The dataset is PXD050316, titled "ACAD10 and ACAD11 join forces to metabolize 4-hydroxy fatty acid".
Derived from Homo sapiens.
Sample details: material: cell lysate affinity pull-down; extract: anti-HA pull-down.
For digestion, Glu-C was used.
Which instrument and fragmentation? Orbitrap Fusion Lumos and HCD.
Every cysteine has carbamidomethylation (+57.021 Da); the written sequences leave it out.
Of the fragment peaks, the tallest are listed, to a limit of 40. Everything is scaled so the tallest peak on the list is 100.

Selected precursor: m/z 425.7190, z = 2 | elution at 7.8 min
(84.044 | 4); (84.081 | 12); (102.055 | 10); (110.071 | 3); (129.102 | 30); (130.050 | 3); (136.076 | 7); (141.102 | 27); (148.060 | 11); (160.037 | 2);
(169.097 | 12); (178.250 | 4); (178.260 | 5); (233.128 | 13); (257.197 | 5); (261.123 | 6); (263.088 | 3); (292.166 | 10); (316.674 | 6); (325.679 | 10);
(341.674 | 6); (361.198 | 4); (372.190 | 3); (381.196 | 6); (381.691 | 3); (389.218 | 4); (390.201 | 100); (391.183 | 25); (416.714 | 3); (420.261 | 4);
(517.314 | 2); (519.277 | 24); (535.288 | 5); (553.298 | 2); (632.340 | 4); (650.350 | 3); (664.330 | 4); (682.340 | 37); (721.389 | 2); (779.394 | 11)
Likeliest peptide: APYKKDE
Est. probability: 99%
PTMs: none
Elemental formula: C38H59N9O13
Calculated mass: 849.4232 Da
Error: +0.3 ppm
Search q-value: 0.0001
Source protein: RNA-binding protein 39 (RBM39, Q14498)
Protein's organism: Homo sapiens
Order taken from the database: none
Interpreted peaks:
- 84.044: immonium E-H2O
- 84.081: immonium K-NH3
- 102.055: immonium E
- 130.050: y1-H2O
- 136.076: immonium Y
- 141.102: a2
- 148.060: y1
- 169.097: b2
- 233.128: PY-CO internal
- 257.197: KK internal
- 261.123: PY internal
- 263.088: y2
- 292.166: YK internal
- 341.674: y5(2+)
- 381.196: y6-H2O(2+)
- 381.691: y6-NH3(2+)
- 389.218: PYK internal
- 390.201: y6(2+)
- 391.183: y3
- 416.714: prec-H2O(2+)
- 420.261: YKK internal
- 517.314: PYKK internal
- 519.277: y4
- 535.288: YKKD internal
- 632.340: PYKKD internal
- 664.330: y5-H2O
- 682.340: y5
- 779.394: y6